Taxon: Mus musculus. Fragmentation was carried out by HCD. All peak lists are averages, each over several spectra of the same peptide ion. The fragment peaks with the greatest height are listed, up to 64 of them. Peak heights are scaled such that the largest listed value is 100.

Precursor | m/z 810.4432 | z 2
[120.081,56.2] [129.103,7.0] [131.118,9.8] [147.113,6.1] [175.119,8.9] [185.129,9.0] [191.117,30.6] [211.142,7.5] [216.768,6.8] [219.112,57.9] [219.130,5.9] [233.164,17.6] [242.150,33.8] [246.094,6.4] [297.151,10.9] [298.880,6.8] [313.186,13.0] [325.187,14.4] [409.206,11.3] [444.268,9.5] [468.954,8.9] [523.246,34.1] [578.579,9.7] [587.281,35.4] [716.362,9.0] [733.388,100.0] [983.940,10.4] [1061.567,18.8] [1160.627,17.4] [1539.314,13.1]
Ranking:
1. FALQVNTLPLNFDK: 99%
PTMs: none | Share of listed intensity explained: 79% | Backbone bonds with an ion: 7 of 13 | Protein match: Pregnancy zone protein (Pzp, Q61838) | Protein positions: 1360-1373 | Protein's organism: Mus musculus
What each peak is:
[120.081,56.2] [immonium F] [129.103,7.0] [y_1-H2O] [131.118,9.8] [none] [147.113,6.1] [y_1] [175.119,8.9] [none] [185.129,9.0] [internal-AL] [191.117,30.6] [a_2] [211.142,7.5] [internal-LP] [216.768,6.8] [none] [219.112,57.9] [b_2] [219.130,5.9] [none] [233.164,17.6] [none] [242.150,33.8] [internal-LQ] [246.094,6.4] [none] [297.151,10.9] [none] [298.880,6.8] [none] [313.186,13.0] [internal-ALQ] [325.187,14.4] [internal-PLN] [409.206,11.3] [y_3] [444.268,9.5] [none] [468.954,8.9] [none] [523.246,34.1] [y_4] [578.579,9.7] [none] [587.281,35.4] [internal-PLNFD] [716.362,9.0] [y_6-NH3] [733.388,100.0] [y_6] [983.940,10.4] [none] [1061.567,18.8] [y_9] [1160.627,17.4] [y_10] [1539.314,13.1] [none]